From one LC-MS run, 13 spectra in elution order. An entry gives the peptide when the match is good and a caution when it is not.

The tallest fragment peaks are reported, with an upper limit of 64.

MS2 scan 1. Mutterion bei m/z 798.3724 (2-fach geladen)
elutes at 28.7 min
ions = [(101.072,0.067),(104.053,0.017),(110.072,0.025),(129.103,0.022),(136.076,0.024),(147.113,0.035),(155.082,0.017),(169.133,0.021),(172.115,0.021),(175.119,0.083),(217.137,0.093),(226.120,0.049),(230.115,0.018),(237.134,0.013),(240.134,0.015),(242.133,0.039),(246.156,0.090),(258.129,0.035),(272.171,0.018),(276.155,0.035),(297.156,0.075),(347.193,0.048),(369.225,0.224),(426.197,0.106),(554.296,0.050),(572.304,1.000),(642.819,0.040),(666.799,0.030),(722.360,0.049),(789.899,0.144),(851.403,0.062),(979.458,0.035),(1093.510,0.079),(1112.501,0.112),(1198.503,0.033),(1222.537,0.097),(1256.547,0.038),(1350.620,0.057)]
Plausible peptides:
  MLQENQESHEPPR selected as M+1 - confident
Monoisotopic mass: 1593.7206 Da; Share of listed intensity explained: 35%; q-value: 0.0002; From protein: PDZ and LIM domain 1 (PDLIM1, A0A8V0ZLR0); Taxon: Gallus gallus; Observed mass: 1594.730 Da (M+1 peak)
Assigned peaks:
* 175.119 = y1
* 272.171 = y2
* 369.225 = y3
* 722.360 = y6
* 851.403 = y7
* 426.197 = y7^2+
* 979.458 = y8
* 1093.510 = y9
* 1222.537 = y10
* 1350.620 = y11
* 666.799 = y11-H2O^2+
* 217.137 = a2
* 101.072 = imm. Q
* 104.053 = imm. M
* 110.072 = imm. H

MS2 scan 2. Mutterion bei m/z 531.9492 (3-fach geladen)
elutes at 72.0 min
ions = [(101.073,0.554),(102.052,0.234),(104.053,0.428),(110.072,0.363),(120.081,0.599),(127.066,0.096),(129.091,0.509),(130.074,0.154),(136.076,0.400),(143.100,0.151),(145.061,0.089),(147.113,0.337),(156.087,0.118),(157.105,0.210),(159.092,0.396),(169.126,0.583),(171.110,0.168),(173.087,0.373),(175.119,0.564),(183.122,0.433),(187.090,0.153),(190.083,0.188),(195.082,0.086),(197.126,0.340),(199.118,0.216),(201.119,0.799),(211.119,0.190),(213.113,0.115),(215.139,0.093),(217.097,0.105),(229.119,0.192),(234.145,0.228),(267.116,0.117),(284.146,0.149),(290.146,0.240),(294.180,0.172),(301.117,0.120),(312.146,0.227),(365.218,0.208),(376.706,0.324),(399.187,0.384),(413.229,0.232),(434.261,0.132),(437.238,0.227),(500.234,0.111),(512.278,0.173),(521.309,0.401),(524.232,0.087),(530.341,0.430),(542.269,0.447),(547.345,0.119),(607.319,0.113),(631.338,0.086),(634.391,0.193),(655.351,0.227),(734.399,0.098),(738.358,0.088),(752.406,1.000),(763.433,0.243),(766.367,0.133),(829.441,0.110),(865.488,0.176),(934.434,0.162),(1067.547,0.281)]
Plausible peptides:
  EVTPVSDIPIETHR selected as M+1 - confident
Monoisotopic mass: 1591.8206 Da; Share of listed intensity explained: 26%; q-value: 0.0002; From protein: Endoplasmic reticulum transmembrane helix translocase (ATP13A1, A0A8V0XGA8); Taxon: Gallus gallus; Observed mass: 1592.826 Da (M+1 peak)
Assigned peaks:
* 175.119 = y1
* 413.229 = y3
* 542.269 = y4
* 655.351 = y5
* 752.406 = y6
* 376.706 = y6^2+
* 865.488 = y7
* 1067.547 = y9
* 229.119 = b2
* 734.399 = y6-H2O
* 399.187 = internal PVSD
* 110.072 = imm. H

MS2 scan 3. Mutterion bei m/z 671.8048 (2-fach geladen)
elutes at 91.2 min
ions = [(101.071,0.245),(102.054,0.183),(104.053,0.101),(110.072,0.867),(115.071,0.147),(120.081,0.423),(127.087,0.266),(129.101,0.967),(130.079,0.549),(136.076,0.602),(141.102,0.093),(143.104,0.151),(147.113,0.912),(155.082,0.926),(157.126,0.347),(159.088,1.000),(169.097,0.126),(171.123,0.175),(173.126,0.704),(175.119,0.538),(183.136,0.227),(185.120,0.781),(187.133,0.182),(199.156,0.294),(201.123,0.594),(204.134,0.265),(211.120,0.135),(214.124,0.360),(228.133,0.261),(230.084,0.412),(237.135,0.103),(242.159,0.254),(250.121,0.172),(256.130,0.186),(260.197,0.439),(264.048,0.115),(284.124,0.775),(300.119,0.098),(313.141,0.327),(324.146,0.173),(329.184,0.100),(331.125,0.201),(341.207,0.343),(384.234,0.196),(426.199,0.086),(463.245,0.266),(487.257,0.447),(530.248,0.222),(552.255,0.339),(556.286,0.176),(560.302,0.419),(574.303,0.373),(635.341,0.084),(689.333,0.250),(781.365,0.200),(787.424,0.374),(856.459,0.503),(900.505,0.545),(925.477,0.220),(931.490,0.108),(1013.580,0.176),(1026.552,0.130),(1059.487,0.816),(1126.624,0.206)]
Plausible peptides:
  PGEPSWDSPWGK - confident
Monoisotopic mass: 1341.5990 Da; Share of listed intensity explained: 31%; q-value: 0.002; Observed mass: 1341.595 Da
Assigned peaks:
* 147.113 = y1
* 204.134 = y2
* 487.257 = y4
* 574.303 = y5
* 689.333 = y6
* 1059.487 = y9
* 530.248 = y9^2+
* 155.082 = b2
* 284.124 = b3
* 129.101 = y1-H2O
* 556.286 = y5-H2O
* 127.087 = a2
* 256.130 = a3
* 300.119 = internal DSP
* 102.054 = imm. E

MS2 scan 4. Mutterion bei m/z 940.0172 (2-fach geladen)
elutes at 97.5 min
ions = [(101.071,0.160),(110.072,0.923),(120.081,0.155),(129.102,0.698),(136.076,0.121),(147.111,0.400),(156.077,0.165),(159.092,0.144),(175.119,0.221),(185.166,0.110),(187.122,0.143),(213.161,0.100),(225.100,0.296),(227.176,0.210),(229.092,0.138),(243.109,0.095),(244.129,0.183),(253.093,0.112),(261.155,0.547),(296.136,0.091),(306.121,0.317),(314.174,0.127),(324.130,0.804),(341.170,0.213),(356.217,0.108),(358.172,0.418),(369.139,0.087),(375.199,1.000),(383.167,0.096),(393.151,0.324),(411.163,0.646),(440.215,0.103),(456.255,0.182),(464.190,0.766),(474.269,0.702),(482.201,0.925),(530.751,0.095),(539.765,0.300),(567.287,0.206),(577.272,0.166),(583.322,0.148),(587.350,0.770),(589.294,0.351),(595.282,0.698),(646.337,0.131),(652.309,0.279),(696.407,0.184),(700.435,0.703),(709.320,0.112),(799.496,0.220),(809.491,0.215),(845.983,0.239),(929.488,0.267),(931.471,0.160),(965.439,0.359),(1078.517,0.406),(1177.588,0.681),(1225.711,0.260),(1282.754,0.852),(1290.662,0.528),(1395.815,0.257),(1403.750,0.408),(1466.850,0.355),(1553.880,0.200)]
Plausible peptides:
  ADHSALGGQQLVLLVNNK selected as M+2 - confident
Monoisotopic mass: 1876.0167 Da; Share of listed intensity explained: 86%; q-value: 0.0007; From protein: Alpha-2-macroglobulin-like protein 1 (A2ML4, A0A8V1A5K3); Taxon: Gallus gallus; Observed mass: 1878.020 Da (M+2 peak)
Assigned peaks:
* 147.111 = y1
* 261.155 = y2
* 375.199 = y3
* 474.269 = y4
* 587.350 = y5
* 700.435 = y6
* 799.496 = y7
* 1225.711 = y11
* 1282.754 = y12
* 1395.815 = y13
* 1466.850 = y14
* 1553.880 = y15
* 845.983 = y16^2+
* 324.130 = b3
* 411.163 = b4
* 482.201 = b5
* 595.282 = b6
* 652.309 = b7
* 709.320 = b8
* 965.439 = b10
* 1078.517 = b11
* 539.765 = b11^2+
* 1177.588 = b12
* 589.294 = b12^2+
* 1290.662 = b13
* 1403.750 = b14
* 129.102 = y1-H2O
* 244.129 = y2-NH3
* 358.172 = y3-NH3
* 456.255 = y4-H2O
* 306.121 = b3-H2O
* 393.151 = b4-H2O
* 464.190 = b5-H2O
* 577.272 = b6-H2O
* 296.136 = a3
* 383.167 = a4
* 567.287 = a6
* 185.166 = internal LV-CO
* 213.161 = internal LV
* 227.176 = internal LL
* 229.092 = internal NN
* 243.109 = internal GGQ
* 253.093 = internal DH
* 101.071 = imm. Q
* 110.072 = imm. H

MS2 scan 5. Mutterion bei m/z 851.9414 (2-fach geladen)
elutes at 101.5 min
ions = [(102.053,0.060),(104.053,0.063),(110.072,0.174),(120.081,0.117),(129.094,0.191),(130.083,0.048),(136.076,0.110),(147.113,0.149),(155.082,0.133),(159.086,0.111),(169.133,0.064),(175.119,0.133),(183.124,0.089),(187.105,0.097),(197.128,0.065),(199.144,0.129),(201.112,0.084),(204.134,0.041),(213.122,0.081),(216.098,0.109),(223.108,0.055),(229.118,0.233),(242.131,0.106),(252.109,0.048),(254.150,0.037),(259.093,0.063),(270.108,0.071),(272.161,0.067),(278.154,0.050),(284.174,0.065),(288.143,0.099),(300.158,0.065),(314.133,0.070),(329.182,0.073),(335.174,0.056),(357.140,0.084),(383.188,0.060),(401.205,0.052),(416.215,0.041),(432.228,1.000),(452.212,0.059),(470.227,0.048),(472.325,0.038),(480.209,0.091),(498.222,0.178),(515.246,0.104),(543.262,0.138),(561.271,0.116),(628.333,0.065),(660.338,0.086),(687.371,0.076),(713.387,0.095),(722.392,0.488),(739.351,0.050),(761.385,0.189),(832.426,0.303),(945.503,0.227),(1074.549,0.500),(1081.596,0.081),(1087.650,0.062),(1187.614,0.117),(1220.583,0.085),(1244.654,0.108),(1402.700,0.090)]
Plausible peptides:
  LN(+0.98)ATNIELATVEPGMK selected as M+1 - probable
Monoisotopic mass: 1700.8655 Da; Share of listed intensity explained: 53%; Observed mass: 1701.868 Da (M+1 peak)
Assigned peaks:
* 147.113 = y1
* 278.154 = y2
* 335.174 = y3
* 432.228 = y4
* 561.271 = y5
* 660.338 = y6
* 761.385 = y7
* 832.426 = y8
* 945.503 = y9
* 1074.549 = y10
* 229.118 = b2
* 300.158 = b3
* 401.205 = b4
* 515.246 = b5
* 628.333 = b6
* 543.262 = y5-H2O
* 383.188 = b4-H2O
* 498.222 = b5-NH3
* 739.351 = b7-H2O
* 272.161 = a3
* 155.082 = internal PG
* 216.098 = internal TN
* 329.182 = internal TNI
* 102.053 = imm. E
* 104.053 = imm. M

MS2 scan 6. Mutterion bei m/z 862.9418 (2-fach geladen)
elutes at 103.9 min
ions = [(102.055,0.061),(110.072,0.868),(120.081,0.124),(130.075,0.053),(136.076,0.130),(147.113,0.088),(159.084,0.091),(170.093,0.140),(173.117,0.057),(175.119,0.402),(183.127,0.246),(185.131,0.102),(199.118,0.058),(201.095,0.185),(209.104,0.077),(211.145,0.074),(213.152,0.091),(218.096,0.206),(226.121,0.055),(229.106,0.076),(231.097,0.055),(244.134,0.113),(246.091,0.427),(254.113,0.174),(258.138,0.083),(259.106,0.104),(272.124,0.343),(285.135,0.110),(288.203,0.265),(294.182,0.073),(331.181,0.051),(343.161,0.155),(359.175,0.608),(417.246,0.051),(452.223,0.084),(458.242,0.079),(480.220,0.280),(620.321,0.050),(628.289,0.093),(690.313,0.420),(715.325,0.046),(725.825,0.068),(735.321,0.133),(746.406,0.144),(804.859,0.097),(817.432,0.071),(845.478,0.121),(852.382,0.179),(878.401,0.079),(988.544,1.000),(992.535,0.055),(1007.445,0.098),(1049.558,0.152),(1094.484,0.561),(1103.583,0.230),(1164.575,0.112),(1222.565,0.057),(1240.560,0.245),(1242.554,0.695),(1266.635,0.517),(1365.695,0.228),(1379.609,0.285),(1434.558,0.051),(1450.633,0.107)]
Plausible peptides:
  NMLVYDPTTSTLNVR selected as M+1 - probable
Monoisotopic mass: 1722.8611 Da; Share of listed intensity explained: 30%; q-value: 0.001; From protein: Collagen alpha-1(XII) chain (COL12A1, P13944); Taxon: Gallus gallus; Observed mass: 1723.869 Da (M+1 peak)
Assigned peaks:
* 175.119 = y1
* 988.544 = y9
* 1266.635 = y11
* 1365.695 = y12
* 246.091 = b2
* 359.175 = b3
* 458.242 = b4
* 218.096 = a2
* 331.181 = a3
* 136.076 = imm. Y

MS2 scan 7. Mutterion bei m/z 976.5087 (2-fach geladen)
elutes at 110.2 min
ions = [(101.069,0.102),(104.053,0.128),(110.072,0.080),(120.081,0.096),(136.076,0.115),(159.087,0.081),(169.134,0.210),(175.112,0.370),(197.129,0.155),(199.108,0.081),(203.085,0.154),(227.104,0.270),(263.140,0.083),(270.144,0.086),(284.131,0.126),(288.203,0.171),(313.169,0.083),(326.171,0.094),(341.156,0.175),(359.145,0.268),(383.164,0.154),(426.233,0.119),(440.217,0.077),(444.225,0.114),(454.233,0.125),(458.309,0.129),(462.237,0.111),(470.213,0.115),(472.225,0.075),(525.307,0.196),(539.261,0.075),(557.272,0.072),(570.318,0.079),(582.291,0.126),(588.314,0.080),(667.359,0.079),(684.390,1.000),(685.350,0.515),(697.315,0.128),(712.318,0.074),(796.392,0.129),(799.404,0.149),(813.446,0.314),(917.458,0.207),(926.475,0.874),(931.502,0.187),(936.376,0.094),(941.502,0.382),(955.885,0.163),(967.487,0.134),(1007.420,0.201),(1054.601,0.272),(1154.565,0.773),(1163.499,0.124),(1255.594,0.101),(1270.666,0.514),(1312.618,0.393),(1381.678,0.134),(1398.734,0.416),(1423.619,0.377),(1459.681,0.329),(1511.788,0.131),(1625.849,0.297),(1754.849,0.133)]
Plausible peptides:
  VPEGGLQDTLQEPEAVLR selected as M+1 - confident
Monoisotopic mass: 1950.0058 Da; Share of listed intensity explained: 38%; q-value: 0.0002; Observed mass: 1951.003 Da (M+1 peak)
Assigned peaks:
* 288.203 = y2
* 458.309 = y4
* 813.446 = y7
* 941.502 = y8
* 1054.601 = y9
* 1270.666 = y11
* 1398.734 = y12
* 1511.788 = y13
* 1625.849 = y15
* 926.475 = y17^2+
* 197.129 = b2
* 326.171 = b3
* 440.217 = b5
* 796.392 = b8
* 570.318 = y5-NH3
* 1381.678 = y12-NH3
* 917.458 = y17-H2O^2+
* 169.134 = a2
* 967.487 = prec-NH3^2+
* 454.233 = internal PEGGL
* 582.291 = internal PEGGLQ

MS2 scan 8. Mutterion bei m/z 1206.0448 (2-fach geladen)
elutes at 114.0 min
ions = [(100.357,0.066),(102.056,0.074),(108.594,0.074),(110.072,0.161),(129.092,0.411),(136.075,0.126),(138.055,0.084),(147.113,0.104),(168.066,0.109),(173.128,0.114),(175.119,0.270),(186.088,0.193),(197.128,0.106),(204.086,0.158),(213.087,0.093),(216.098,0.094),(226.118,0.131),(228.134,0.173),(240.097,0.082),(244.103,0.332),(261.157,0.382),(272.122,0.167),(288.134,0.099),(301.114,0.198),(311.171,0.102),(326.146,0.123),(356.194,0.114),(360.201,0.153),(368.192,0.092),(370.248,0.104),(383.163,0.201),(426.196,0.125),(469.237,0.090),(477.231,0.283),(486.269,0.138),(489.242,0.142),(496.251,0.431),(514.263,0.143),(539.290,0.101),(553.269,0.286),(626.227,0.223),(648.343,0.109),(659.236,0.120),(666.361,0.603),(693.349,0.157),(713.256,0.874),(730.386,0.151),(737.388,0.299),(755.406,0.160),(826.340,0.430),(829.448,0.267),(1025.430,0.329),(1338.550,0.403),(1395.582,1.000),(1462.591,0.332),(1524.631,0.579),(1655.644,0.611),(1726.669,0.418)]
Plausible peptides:
  GAGTGGLGLAMEGPSEAQLSC(+45.99)TDNK selected as M+1 - confident
Monoisotopic mass: 2409.0610 Da; Share of listed intensity explained: 60%; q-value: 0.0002; Observed mass: 2410.075 Da (M+1 peak)
Assigned peaks:
* 147.113 = y1
* 261.157 = y2
* 477.231 = y4
* 626.227 = y5
* 713.256 = y6
* 826.340 = y7
* 1025.430 = y9
* 1338.550 = y12
* 1395.582 = y13
* 1524.631 = y14
* 1655.644 = y15
* 186.088 = b3
* 514.263 = b7
* 755.406 = b10
* 326.146 = b5-H2O
* 383.163 = b6-H2O
* 496.251 = b7-H2O
* 553.269 = b8-H2O
* 666.361 = b9-H2O
* 737.388 = b10-H2O
* 486.269 = a7
* 216.098 = internal GTG
* 228.134 = internal GGL
* 102.056 = imm. E

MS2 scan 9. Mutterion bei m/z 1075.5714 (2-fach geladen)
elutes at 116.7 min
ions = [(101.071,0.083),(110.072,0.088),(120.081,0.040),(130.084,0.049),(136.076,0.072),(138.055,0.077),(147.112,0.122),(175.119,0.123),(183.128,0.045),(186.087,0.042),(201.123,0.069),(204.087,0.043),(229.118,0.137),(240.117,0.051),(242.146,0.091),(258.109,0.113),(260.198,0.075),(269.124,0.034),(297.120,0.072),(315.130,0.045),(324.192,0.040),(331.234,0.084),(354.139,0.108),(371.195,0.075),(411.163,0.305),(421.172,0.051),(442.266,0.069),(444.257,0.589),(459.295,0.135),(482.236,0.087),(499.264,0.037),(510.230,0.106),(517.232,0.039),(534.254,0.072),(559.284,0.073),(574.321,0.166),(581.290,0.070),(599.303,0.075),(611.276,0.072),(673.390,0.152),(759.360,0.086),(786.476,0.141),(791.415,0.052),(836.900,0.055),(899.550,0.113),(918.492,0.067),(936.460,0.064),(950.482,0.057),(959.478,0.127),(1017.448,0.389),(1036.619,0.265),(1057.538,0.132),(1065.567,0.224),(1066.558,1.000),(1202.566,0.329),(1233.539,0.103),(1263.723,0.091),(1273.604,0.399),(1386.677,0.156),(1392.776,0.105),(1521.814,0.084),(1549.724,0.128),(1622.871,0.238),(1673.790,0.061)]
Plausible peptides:
  QGGAGGVTEEQVHLIVDQALK selected as M+1 - probable
Monoisotopic mass: 2148.1175 Da; Share of listed intensity explained: 51%; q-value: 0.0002; From protein: Sad1 and UNC84 domain containing 2 (SUN2, A0A8V0YMK5); Taxon: Gallus gallus; Observed mass: 2149.128 Da (M+1 peak)
Assigned peaks:
* 147.112 = y1
* 260.198 = y2
* 331.234 = y3
* 459.295 = y4
* 574.321 = y5
* 673.390 = y6
* 786.476 = y7
* 899.550 = y8
* 1036.619 = y9
* 1263.723 = y11
* 1392.776 = y12
* 1521.814 = y13
* 1622.871 = y14
* 918.492 = y17^2+
* 186.087 = b2
* 130.084 = y1-NH3
* 442.266 = y4-NH3
* 297.120 = b4-NH3
* 354.139 = b5-NH3
* 411.163 = b6-NH3
* 510.230 = b7-NH3
* 611.276 = b8-NH3
* 1233.539 = b13-NH3
* 1673.790 = b17-NH3
* 936.460 = b19-H2O^2+
* 101.071 = a1
* 1066.558 = prec-NH3^2+
* 201.123 = internal VT
* 258.109 = internal EQ
* 315.130 = internal DQA
* 110.072 = imm. H

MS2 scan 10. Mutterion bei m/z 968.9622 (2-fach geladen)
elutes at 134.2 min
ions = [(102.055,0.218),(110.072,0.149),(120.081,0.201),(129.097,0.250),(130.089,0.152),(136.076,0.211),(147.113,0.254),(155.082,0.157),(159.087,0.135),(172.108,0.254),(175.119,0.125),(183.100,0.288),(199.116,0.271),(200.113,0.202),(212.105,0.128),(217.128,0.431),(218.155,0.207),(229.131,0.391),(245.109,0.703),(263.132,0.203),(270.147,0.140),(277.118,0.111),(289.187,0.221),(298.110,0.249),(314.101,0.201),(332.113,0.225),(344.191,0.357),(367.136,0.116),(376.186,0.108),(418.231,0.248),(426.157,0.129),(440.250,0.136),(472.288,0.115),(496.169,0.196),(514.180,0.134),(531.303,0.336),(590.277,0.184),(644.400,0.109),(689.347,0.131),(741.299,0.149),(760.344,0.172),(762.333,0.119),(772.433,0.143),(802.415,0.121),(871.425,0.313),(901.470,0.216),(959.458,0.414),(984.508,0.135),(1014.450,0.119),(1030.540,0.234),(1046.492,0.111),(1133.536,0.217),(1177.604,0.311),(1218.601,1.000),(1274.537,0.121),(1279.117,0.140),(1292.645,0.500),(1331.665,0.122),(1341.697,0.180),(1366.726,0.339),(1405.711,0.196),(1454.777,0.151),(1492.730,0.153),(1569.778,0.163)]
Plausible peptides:
  QADESLDFEEQILEAAK selected as M+1 - confident
Monoisotopic mass: 1934.9109 Da; Share of listed intensity explained: 28%; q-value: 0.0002; From protein: Talin-1 (TLN1, P54939); Taxon: Gallus gallus; Observed mass: 1935.910 Da (M+1 peak)
Assigned peaks:
* 147.113 = y1
* 289.187 = y3
* 418.231 = y4
* 644.400 = y6
* 1030.540 = y9
* 1177.604 = y10
* 1292.645 = y11
* 1405.711 = y12
* 1492.730 = y13
* 426.157 = b4-H2O
* 514.180 = b5-NH3
* 741.299 = b7-H2O
* 1274.537 = b11-H2O
* 172.108 = a2
* 959.458 = prec-H2O^2+
* 376.186 = internal LDF
* 102.055 = imm. E
* 120.081 = imm. F

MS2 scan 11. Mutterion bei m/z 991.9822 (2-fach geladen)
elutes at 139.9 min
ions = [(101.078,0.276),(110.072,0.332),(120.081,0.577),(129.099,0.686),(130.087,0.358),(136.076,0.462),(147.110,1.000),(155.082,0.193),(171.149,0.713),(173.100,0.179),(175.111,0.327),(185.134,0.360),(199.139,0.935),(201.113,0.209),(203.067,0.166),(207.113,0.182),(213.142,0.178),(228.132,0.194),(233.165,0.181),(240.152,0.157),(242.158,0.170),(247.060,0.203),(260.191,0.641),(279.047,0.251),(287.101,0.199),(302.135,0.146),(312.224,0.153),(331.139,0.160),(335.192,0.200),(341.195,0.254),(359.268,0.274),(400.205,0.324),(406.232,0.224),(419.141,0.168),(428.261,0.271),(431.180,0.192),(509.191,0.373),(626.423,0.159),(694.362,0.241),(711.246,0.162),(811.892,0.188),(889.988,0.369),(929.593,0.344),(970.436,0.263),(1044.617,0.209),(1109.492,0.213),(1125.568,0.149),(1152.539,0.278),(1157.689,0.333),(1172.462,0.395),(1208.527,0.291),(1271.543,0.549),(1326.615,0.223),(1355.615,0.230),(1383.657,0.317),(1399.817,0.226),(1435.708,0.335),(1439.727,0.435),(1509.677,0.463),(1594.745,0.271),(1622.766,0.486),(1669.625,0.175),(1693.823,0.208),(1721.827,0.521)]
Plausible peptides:
  VVDGNLLVEC(+45.99)TMNNVTSK selected as M+1 - possible
Observed mass: 1981.950 Da (M+1 peak)
Assigned peaks:
* 147.110 = y1
* 335.192 = y3
* 1172.462 = y10
* 1271.543 = y11
* 130.087 = y1-NH3
* 1594.745 = y14-NH3
* 171.149 = a2

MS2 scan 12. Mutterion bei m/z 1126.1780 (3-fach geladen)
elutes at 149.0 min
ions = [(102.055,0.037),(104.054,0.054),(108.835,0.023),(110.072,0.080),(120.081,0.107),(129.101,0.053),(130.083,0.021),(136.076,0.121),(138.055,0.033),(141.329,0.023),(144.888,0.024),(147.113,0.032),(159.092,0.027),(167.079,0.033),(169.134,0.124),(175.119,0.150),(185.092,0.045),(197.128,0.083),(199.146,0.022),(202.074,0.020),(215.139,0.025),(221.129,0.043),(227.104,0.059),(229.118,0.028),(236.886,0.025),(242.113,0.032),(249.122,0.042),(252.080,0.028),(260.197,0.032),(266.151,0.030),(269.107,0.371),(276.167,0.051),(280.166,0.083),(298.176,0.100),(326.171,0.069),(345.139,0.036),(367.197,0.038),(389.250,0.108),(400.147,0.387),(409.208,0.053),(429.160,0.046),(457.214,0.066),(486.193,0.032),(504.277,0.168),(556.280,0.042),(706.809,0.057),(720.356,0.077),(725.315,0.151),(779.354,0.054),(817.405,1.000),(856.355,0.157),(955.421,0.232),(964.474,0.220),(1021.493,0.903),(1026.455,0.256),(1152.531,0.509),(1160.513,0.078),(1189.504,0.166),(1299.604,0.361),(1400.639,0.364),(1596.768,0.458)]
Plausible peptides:
  MHMPEVMVAYGTTENSPVTFMGFPTDDITR selected as M+2 - probable
  MHMPEVMVAYGTTEN(+0.98)SPVTFMGFPTDDITR selected as M+1 - unlikely
Monoisotopic mass: 3373.5127 Da; Share of listed intensity explained: 89%; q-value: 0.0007; From protein: Medium-chain acyl-CoA ligase ACSF2, mitochondrial (ACSF2, A0A8V1AJQ5); Taxon: Gallus gallus; Observed mass: 3375.512 Da (M+2 peak)
Assigned peaks (first sequence):
* 175.119 = y1
* 276.167 = y2
* 389.250 = y3
* 504.277 = y4
* 720.356 = y6
* 817.405 = y7
* 409.208 = y7^2+
* 964.474 = y8
* 1021.493 = y9
* 1152.531 = y10
* 1299.604 = y11
* 1400.639 = y12
* 1596.768 = y14
* 269.107 = b2
* 400.147 = b3
* 725.315 = b6
* 856.355 = b7
* 955.421 = b8
* 1026.455 = b9
* 169.134 = internal PV-CO
* 185.092 = internal SP
* 197.128 = internal PV
* 215.139 = internal IT
* 221.129 = internal TF-CO
* 227.104 = internal PE
* 229.118 = internal EV
* 249.122 = internal TF
* 280.166 = internal PVT-H2O
* 298.176 = internal PVT
* 326.171 = internal PEV
* 345.139 = internal TEN
* 429.160 = internal PTDD
* 457.214 = internal MPEV
* 556.280 = internal PEVMV
* 102.055 = imm. E
* 104.054 = imm. M
* 110.072 = imm. H
* 120.081 = imm. F
* 136.076 = imm. Y

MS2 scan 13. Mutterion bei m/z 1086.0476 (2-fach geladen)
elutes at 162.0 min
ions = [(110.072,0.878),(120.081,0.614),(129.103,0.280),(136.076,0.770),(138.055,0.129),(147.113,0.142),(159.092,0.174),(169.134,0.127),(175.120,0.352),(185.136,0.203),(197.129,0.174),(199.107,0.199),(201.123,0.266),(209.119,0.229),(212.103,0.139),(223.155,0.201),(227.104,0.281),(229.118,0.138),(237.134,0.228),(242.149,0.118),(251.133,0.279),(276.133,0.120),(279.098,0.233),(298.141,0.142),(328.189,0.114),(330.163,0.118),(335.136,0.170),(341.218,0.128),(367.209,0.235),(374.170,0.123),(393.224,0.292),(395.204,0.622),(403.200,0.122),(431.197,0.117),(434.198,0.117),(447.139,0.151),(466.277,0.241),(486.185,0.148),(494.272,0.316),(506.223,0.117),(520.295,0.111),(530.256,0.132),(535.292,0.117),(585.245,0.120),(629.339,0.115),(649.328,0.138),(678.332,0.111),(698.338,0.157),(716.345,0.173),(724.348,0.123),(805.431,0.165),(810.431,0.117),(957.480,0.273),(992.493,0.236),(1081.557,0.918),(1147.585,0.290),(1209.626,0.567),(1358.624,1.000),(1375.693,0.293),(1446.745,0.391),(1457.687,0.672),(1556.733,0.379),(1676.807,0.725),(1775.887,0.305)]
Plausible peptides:
  SVAHVTEADLFHTIETLMR selected as M+1 - confident
Monoisotopic mass: 2169.0888 Da; Share of listed intensity explained: 35%; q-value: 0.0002; From protein: CCR4-NOT transcription complex subunit 1 (CNOT1, A0A8V0ZE30); Taxon: Gallus gallus; Observed mass: 2170.081 Da (M+1 peak)
Assigned peaks:
* 175.120 = y1
* 520.295 = y4
* 649.328 = y5
* 1147.585 = y9
* 1375.693 = y11
* 1446.745 = y12
* 1676.807 = y14
* 1775.887 = y15
* 992.493 = y17^2+
* 395.204 = b4
* 494.272 = b5
* 724.348 = b7
* 367.209 = a4
* 466.277 = a5
* 330.163 = internal VTE
* 110.072 = imm. H
* 120.081 = imm. F

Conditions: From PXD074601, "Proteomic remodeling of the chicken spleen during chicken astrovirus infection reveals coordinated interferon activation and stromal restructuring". The sample was obtained from Gallus gallus. enzyme=trypsin. Measurements were performed with Q Exactive as the instrument.